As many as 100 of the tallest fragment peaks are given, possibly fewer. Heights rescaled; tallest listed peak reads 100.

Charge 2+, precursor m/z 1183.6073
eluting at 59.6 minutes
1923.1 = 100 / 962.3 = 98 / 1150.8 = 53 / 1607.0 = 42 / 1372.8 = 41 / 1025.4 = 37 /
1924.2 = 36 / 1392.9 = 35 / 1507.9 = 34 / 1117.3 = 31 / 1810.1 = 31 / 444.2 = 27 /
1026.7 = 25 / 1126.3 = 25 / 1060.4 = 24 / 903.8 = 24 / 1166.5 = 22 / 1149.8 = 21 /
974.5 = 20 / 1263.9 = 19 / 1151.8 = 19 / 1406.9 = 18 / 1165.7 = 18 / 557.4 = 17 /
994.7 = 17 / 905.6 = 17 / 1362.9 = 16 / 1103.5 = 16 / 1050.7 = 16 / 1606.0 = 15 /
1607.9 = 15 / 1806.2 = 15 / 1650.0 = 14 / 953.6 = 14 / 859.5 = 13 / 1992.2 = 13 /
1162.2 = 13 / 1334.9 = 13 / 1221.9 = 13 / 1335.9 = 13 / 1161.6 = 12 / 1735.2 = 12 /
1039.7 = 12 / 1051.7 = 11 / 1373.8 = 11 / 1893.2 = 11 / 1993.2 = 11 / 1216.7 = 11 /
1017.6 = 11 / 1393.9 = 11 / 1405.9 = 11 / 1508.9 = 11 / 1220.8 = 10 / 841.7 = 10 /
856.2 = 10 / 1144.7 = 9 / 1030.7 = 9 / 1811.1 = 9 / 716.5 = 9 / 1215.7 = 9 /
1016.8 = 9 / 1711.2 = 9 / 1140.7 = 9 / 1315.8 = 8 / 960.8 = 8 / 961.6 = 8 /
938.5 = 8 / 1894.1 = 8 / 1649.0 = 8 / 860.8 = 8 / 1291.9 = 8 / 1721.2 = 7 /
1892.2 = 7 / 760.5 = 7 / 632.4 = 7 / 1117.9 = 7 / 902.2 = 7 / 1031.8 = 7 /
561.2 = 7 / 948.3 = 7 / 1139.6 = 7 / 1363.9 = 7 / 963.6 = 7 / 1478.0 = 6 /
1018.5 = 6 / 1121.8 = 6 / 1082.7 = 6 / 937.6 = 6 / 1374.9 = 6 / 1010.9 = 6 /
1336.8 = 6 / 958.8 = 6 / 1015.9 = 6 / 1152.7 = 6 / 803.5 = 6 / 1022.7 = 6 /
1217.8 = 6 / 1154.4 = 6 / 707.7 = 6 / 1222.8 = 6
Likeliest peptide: AMDGADAKVDELRPQLVLPVND
Confidence: 99%
Molecular formula: C101H168N28O35S | Theoretical neutral mass: 2365.1948 Da | Precursor mass error: +2.2 ppm | Cleavages seen: 16 of 21 | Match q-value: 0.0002 | From protein: Heavy metal-binding domain-containing protein (BAE27_15630, A0A1E7YIQ0) | Organism: Acidithiobacillus caldus | Precursor neutral mass: 2365.200 Da | Order not shown by the fragments: A1-M2, A5-D6, P14-L16, P19-V20
Explained peaks:
y4: 444.2
y5 +L: 557.4
y9: 994.7
y10 +R: 1150.8
y11 +L: 1263.9
y12 +E: 1392.9
y13 +D: 1507.9
y14 +V: 1607.0
y15 +K: 1735.2
y16 +A: 1806.2
y16 2+: 903.8
y18 +AD: 1992.2
y19 2+ +G: 1025.4
y20 2+ +D: 1082.7
b6: 561.2
b7 +A: 632.4
b8 +K: 760.5
b9 +V: 859.5
b10 +D: 974.5
b11 +E: 1103.5
b12 +L: 1216.7
b13 +R: 1372.8
b16 2+ +PQL: 856.2
b17 +V: 1810.1
b17 2+: 905.6
b18 +L: 1923.1
b18 2+: 962.3
b20 2+ +PV: 1060.4
b21 2+ +N: 1117.3
y10 M+1: 1151.8
b12 M+1: 1217.8
b13 M+1: 1373.8
y12 M+1: 1393.9
y13 M+1: 1508.9
y14 M+1: 1607.9
b17 M+1: 1811.1
b18 M+1: 1924.2
y18 M+1: 1993.2

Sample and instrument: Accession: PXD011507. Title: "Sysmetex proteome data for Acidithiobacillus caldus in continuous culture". The biological source of the sample is Acidithiobacillus caldus. Reference proteome of the acidophilic sulfur-oxidising bacterium Acidithiobacillus caldus grown axenically in continuous culture, part of a biomining project studying planktonic and biofilm cells of single and mixed acidophile cultures on chalcopyrite. The sample: strain: DSM 8584; genome: GCF_000175575.2; setting: axenic continuous culture, 38 °C; medium: Mackintosh basal salt medium with 5 mM potassium tetrathionate, pH 2.0. enzyme=trypsin. Precursors were fragmented using CID; instrument: LTQ Orbitrap Elite. MS2 resolution: low (0.5 m/z tolerance).